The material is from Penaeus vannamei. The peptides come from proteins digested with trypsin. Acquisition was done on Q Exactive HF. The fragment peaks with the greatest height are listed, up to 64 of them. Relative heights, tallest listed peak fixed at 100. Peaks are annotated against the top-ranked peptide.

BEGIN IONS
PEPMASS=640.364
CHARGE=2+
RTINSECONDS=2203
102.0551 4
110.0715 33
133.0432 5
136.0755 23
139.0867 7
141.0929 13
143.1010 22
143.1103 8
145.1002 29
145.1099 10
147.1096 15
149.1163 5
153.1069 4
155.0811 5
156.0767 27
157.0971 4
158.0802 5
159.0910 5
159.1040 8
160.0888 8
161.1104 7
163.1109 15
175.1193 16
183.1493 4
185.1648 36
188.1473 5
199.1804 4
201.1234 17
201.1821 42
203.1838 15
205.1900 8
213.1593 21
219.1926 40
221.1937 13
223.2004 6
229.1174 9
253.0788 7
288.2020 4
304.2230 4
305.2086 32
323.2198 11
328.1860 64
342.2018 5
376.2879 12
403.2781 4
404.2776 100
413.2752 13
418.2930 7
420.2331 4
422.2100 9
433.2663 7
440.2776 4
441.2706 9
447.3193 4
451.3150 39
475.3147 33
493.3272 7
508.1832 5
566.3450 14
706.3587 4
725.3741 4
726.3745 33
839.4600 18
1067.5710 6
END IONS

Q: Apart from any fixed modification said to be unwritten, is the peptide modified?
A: Yes. What should be reported: carbamidomethylation on C6 and an iTRAQ 8-plex tag on K8.

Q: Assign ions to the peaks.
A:
451.3150	y1 +K(itraq8)
566.3450	y2 +D
726.3745	y3 +C(cam)
839.4600	y4 +I
420.2331	y4^2+
1067.5710	y6 +DI
213.1593	b2 +LV
328.1860	b3 +D
441.2706	b4 +I
185.1648	a2
413.2752	a4
342.2018	internal DII
133.0432	imm(C(cam))

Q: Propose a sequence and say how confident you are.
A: LVDIIC(cam)DK(itraq8) - high, 99%

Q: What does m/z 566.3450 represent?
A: mz=566.3450; ion=y2; description=the last 2 residues (DK), charge 1+